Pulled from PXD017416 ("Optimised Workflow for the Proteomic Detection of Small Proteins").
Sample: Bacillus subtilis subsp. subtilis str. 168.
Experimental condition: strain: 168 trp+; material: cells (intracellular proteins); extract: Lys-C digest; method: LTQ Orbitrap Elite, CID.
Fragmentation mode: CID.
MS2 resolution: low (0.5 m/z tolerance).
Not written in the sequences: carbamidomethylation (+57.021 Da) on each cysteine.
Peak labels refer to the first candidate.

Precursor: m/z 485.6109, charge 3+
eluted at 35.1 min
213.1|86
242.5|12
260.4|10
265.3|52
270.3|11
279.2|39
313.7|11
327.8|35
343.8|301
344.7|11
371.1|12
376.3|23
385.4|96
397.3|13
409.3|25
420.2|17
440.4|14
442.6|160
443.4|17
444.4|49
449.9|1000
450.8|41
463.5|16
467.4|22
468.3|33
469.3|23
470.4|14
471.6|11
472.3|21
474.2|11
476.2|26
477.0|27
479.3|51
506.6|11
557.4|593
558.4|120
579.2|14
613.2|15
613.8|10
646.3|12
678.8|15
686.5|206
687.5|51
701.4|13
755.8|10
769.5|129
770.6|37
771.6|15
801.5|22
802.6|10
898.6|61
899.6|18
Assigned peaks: y8++ = 449.9 | b5 = 557.4 | y6++ = 343.8 | y6 = 686.5 | b7 = 769.5 | b5 isotope = 558.4 | b7++ = 385.4 | y8 = 898.6 | y6 isotope = 687.5 | b4 = 444.4 | b5++ = 279.2 | b7 isotope = 770.6 | b6++ = 327.8 | b7-H2O++ = 376.3 | y7 = 801.5 | y4-H2O = 472.3 | y8 isotope = 899.6 | y7 isotope = 802.6
Sequences that fit:
1. SRSLLPDPVETLK	0.90
Modified residues: none; Molecular formula: C64H111N17O21; Calculated monoisotopic mass: 1453.8140 Da; Precursor mass error: -2.2 ppm; Intensity explained: 77%; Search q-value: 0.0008; Precursor neutral mass: 1453.811 Da